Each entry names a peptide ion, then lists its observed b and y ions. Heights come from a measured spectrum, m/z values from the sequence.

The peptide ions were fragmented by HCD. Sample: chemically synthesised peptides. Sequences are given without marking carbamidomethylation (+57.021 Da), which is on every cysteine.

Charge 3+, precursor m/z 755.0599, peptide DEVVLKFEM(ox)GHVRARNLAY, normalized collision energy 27
182.081 307 y1
245.077 756 b2
253.118 26 y2
344.145 902 b3
443.214 495 b4
556.298 100 b5
578.820 49 y10^2+
716.859 204 y12^2+
790.394 872 y13^2+
831.461 39 b7
854.441 912 y14^2+
910.983 999 y15^2+
960.504 550 b8
960.517 550 y16^2+
1010.051 93 y17^2+

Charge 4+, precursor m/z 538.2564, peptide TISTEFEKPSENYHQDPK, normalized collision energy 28
147.113 47 y1
215.139 217 b2
244.166 999 y2
302.171 17 b3
451.212 7 y7^2+
487.251 9 y4
517.264 13 b9^2+
532.261 17 b5
540.255 8 y13^3+
559.249 11 y9^2+
583.269 18 y14^3+
607.775 42 y10^2+
616.951 28 y15^3+
624.310 19 y5
625.301 11 b11^2+
636.287 15 b16^3+
645.962 427 y16^3+
671.823 22 y11^2+
679.330 6 b6
683.657 11 y17^3+
736.344 23 y12^2+
809.878 40 y13^2+
874.400 46 y14^2+
924.924 9 y15^2+
1214.544 11 y10

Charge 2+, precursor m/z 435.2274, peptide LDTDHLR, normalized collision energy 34
175.119 340 y1
229.118 282 b2
270.648 141 y4^2+
288.203 219 y2
321.172 298 y5^2+
378.685 296 y6^2+
425.262 943 y3
540.289 310 y4
582.252 55 b5
641.337 809 y5
756.363 999 y6

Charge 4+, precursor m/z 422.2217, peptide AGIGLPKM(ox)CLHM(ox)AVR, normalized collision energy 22
129.066 75 b2
175.119 15 y1
242.150 19 b3
299.171 50 b4
315.163 11 y5^2+
345.224 12 y3
371.705 2 y6^2+
393.193 3 y9^3+
398.876 4 b11^3+
412.255 7 b5
425.544 263 y10^3+
463.238 55 y11^3+
482.246 739 y12^3+
492.260 23 y4
519.940 400 y13^3+
525.238 20 y8^2+
529.280 4 b10^2+
538.947 999 y14^3+
589.286 16 y9^2+
597.810 4 b11^2+
629.319 16 y5
637.812 255 y10^2+
694.354 9 y11^2+
722.865 77 y12^2+

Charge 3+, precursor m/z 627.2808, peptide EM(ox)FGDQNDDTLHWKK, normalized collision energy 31
147.113 201 y1
275.208 90 y2
277.085 154 b2
299.677 23 y4^2+
356.219 26 y5^2+
406.742 42 y6^2+
461.287 267 y3
578.791 145 y9^2+
598.346 210 y4
642.820 167 y10^2+
700.334 288 y11^2+
711.430 26 y5
728.844 950 y12^2+
802.379 999 y13^2+
812.478 134 y6
927.505 119 y7
1042.532 83 y8
1156.575 103 y9

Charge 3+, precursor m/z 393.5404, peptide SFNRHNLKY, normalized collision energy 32
182.081 554 y1
235.108 122 b2
310.176 463 y2
321.659 252 b5^2+
337.685 29 y5^2+
378.680 999 b6^2+
415.735 35 y6^2+
423.260 71 y3
435.222 239 b7^2+
472.757 357 y7^2+
499.270 143 b8^2+
505.252 225 b4
537.303 97 y4
546.291 191 y8^2+
642.311 298 b5
674.362 45 y5
756.354 262 b6
869.438 100 b7

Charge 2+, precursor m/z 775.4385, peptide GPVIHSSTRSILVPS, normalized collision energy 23
155.081 6 b2
203.103 300 y2
254.150 21 b3
302.171 38 y3
367.234 14 b4
468.257 8 b9^2+
504.293 38 b5
511.773 11 b10^2+
568.315 50 b11^2+
591.325 10 b6
592.325 31 y11^2+
624.857 305 b12^2+
648.867 12 y12^2+
674.391 999 b13^2+
722.917 27 b14^2+
959.552 11 y9
1046.584 38 y10
1135.622 14 b11
1183.643 41 y11
1248.706 29 b12
1296.727 4 y12
1347.774 155 b13

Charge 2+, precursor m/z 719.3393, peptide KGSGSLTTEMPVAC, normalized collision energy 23
179.048 626 y1
250.086 999 y2
349.154 23 y3
417.209 10 b5
431.219 21 b9^2+
446.207 713 y4
496.740 67 b10^2+
530.293 48 b6
545.266 262 b11^2+
577.247 115 y5
594.800 111 b12^2+
630.319 125 b13^2+
631.341 56 b7
706.290 17 y6
732.389 33 b8
807.338 21 y7
861.431 204 b9
908.385 17 y8
992.472 895 b10
1089.525 21 b11
1188.593 784 b12
1259.630 457 b13